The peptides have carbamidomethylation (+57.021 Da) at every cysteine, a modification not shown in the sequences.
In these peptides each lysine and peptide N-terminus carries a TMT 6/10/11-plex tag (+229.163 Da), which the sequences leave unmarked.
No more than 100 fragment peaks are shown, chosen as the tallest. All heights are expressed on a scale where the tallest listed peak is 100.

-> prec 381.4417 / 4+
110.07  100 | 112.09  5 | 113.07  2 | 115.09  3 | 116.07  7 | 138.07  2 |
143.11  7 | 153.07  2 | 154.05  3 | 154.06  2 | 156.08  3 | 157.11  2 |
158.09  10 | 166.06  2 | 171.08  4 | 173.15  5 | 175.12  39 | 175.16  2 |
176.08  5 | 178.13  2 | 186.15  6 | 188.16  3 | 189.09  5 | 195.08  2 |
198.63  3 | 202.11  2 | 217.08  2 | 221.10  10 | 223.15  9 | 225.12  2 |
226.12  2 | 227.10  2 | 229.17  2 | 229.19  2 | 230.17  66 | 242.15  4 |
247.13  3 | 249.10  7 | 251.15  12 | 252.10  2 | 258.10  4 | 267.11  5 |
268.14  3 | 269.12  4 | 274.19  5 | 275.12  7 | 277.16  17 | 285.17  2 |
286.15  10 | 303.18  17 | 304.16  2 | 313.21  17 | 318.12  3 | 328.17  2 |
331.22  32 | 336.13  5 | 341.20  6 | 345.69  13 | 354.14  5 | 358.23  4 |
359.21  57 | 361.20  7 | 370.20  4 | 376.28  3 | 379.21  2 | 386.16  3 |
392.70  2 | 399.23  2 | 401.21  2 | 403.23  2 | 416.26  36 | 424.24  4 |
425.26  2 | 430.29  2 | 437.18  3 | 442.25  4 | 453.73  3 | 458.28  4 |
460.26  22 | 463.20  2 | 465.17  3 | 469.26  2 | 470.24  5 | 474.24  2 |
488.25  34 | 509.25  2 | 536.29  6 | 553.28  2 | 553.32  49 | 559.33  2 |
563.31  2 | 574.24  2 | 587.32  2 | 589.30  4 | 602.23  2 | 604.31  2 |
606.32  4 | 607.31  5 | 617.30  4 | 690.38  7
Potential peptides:
1. EEESEHHLQR - 99%
Modified residues: only the fixed ones | Matched intensity: 75% | Bond coverage: 8 of 9 | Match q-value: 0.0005 | Precursor neutral mass: 1521.738 Da
Marked peaks:
175.12: y1
303.18: y2
416.26: y3
553.32: y4
277.16: y4^2
690.38: y5
345.69: y5^2
453.73: y7^2
359.21: b1
488.25: b2
617.30: b3
157.11: y1-18
158.09: y1-17
285.17: y2-18
286.15: y2-17
399.23: y3-17
536.29: y4-17
401.21: y6-18^2
509.25: y8-18^2
470.24: b2-18
331.22: a1
460.26: a2
589.30: a3
189.09: int. ES-28
217.08: int. ES
223.15: int. HL-28
242.15: int. LQ
247.13: int. HH-28
249.10: int. EH-18
251.15: int. HL
267.11: int. EH
275.12: int. HH
336.13: int. SEH-18
354.14: int. SEH
379.21: int. HLQ
110.07: imm. H
112.09: imm. R-17
230.17: cleaved tag

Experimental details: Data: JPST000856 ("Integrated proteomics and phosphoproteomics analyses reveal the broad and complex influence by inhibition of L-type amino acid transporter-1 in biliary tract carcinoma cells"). Organism: Homo sapiens. Sample details: strain: KKU-055; material: biliary tract cancer cells; extract: whole proteome. Peptides were generated by digestion with trypsin. Mass spectrometer used: Q Exactive.